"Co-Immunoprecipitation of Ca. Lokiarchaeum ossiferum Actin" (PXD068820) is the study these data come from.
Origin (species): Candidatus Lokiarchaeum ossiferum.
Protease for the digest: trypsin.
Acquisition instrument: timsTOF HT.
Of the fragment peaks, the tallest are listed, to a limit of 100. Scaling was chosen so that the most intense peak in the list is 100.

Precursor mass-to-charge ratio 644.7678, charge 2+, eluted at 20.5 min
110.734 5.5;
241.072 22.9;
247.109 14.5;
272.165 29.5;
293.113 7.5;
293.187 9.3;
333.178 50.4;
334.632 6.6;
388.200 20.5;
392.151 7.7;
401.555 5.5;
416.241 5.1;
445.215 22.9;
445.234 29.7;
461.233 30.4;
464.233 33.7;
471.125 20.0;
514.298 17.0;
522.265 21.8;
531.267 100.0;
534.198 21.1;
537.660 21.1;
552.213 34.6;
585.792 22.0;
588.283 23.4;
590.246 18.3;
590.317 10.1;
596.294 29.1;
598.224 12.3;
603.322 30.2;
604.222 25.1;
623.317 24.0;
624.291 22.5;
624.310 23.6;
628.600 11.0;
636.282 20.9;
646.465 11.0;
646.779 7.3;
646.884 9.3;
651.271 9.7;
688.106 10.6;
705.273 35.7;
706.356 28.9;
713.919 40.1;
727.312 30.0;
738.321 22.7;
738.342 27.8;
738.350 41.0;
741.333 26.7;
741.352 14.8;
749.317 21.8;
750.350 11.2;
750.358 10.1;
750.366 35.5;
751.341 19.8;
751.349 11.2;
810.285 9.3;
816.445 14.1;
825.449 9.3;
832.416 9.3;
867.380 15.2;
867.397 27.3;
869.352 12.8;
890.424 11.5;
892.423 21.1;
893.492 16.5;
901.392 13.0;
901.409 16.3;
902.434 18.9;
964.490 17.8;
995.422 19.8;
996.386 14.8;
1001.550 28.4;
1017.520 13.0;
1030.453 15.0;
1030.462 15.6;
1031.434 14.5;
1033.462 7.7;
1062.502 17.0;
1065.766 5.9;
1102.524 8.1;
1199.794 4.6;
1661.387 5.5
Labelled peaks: 333.178 y3 +DAK, 461.233 y4 +Q, 624.291 y5 +Y, 738.342 y6 +N, 901.409 y7 +Y, 1030.453 y8 +E, 810.285 b6-H2O
Proposed peptide: EEEYNYQDAK
Estimated confidence: 90%
Other contenders: nothing close
Elemental formula: C55H77N13O23
Mass error: -3.5 ppm
Share of listed intensity explained: 11%
Cleavages seen: 6 of 9
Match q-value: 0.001
Measured neutral mass: 1287.521 Da